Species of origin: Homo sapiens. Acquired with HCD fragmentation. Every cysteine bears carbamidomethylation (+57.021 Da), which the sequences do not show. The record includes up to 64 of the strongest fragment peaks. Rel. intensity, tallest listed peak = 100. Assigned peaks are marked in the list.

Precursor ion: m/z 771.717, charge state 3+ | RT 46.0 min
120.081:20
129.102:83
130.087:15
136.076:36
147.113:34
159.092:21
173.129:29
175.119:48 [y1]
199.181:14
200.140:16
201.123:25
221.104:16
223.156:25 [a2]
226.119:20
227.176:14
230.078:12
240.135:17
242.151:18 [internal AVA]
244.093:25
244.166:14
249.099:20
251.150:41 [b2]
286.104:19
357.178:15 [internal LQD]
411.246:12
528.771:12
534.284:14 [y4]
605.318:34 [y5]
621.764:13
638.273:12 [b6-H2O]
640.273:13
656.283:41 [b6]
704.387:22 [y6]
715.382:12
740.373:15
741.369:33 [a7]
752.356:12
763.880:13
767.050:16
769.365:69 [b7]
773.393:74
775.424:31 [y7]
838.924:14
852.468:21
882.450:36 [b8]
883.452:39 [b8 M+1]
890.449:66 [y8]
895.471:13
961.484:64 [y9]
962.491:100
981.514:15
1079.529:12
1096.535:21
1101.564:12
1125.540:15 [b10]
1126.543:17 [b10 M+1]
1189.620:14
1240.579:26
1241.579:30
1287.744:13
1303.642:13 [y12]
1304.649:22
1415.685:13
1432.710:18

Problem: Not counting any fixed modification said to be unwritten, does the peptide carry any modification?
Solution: No, none to report.

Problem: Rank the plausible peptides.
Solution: HLSCSALLQDNIADAVACAKR, probability 99%